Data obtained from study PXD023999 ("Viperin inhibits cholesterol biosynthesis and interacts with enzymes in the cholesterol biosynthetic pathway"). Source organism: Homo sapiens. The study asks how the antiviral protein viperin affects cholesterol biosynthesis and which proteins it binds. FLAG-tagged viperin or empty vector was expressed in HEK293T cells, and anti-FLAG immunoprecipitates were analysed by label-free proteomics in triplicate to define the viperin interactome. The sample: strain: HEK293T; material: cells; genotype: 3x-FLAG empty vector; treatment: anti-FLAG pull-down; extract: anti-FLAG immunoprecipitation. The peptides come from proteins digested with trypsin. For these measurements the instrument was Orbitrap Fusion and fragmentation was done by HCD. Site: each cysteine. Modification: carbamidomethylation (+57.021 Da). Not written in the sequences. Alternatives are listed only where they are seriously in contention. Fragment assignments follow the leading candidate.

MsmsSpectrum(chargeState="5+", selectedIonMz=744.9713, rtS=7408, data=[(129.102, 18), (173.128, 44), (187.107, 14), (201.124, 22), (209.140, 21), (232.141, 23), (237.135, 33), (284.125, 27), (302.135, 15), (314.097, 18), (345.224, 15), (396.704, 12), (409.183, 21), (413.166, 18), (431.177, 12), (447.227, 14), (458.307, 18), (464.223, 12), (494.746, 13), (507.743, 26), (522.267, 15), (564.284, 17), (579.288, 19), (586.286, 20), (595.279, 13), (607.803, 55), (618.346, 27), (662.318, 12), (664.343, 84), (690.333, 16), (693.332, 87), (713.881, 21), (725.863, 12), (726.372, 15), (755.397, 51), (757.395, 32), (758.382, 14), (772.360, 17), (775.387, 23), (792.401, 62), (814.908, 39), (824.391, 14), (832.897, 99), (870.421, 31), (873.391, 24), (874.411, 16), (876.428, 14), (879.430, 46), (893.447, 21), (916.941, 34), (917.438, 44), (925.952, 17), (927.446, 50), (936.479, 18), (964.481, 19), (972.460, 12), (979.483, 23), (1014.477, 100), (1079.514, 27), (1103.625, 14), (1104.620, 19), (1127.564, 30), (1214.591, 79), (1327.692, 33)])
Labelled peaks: 232.141 y2 +GR; 345.224 y3 +I; 458.307 y4 +I; 618.346 y5 +C; 755.397 y6 +H; 870.421 y7 +D; 927.446 y8 +G; 464.223 y8^2; 1014.477 y9 +S; 507.743 y9^2; 1127.564 y10 +L; 564.284 y10^2; 1214.591 y11 +S; 607.803 y11^2; 1327.692 y12 +I; 664.343 y12^2; 713.881 y13^2 +V; 757.395 y14^2 +S; 814.908 y15^2 +D; 879.430 y16^2 +E; 979.483 y18^2 +SI; 237.135 b2 +HV; 409.183 b4 +GD; 522.267 b5 +L; 579.288 b6 +G; 693.332 b7 +N; 792.401 b8 +V; 396.704 b8^2; 893.447 b9 +T; 447.227 b9^2; 964.481 b10 +A; 1079.514 b11 +D; 690.333 b14^2 +KDG; 775.387 b16^2 +VA; 832.897 b17^2 +D; 925.952 b19^2 +VS; 876.428 b9-NH3; 824.391 b17-NH3^2; 916.941 b19-H2O^2; 917.438 b19-NH3^2; 209.140 a2; 173.128 int. VT-CO; 187.107 int. VS; 201.124 int. VT; 284.125 int. DVS-H2O; 302.135 int. DVS; 431.177 int. EDSV
Suggested sequence: HVGDLGNVTADKDGVADVSIEDSVISLSGDHCIIGR
Posterior probability: 0.99
Formula: C155H254N46O58S | Share of listed intensity explained: 85% | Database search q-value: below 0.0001 | From protein: Superoxide dismutase [Cu-Zn] (SOD1, P00441) | Position in protein: 81-116 | Organism: Homo sapiens | Precursor neutral mass: 3719.820 Da